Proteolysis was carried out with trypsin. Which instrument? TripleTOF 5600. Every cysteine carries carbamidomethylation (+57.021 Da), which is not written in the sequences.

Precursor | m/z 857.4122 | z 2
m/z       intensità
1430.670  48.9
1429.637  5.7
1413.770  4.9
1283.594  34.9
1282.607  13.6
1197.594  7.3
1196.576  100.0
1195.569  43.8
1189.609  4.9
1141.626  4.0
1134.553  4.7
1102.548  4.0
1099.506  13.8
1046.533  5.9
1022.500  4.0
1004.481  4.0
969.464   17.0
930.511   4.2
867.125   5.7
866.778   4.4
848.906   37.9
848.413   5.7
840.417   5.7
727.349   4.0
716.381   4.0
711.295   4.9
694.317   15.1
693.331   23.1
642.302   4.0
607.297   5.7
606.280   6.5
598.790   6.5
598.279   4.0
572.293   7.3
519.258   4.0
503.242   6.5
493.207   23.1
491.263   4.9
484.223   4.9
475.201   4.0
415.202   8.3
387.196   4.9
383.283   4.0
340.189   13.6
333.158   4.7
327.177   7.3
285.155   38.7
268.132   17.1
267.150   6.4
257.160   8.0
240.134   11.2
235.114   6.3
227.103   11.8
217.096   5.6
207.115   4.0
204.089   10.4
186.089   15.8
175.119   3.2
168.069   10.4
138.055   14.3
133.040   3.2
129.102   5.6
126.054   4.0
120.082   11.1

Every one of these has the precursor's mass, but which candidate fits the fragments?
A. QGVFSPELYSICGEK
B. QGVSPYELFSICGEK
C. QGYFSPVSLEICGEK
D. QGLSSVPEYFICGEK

QGVFSPELYSICGEK (A). b and y ions with a match: 10 for A, 5 for B, 4 for C and 4 for D.

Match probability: 99%
Fragment matches: 120.082 [F immonium] | 129.102 [y1-H2O] | 186.089 [b2] | 227.103 [int(PE)] | 257.160 [a3] | 267.150 [b3-H2O] | 268.132 [b3-NH3] | 285.155 [b3] | 340.189 [int(PEL)] | 415.202 [b4-NH3] | 475.201 [y4-H2O] | 491.263 [a5] | 493.207 [y4] | 519.258 [b5] | 598.279 [y10^2] | 606.280 [y5] | 693.331 [y6] | 727.349 [b7-H2O] | 840.417 [b8-H2O] | 848.413 [parent-H2O^2] | 848.906 [parent-NH3^2] | 969.464 [y8] | 1004.481 [b9-NH3] | 1195.569 [y10] | 1282.607 [y11]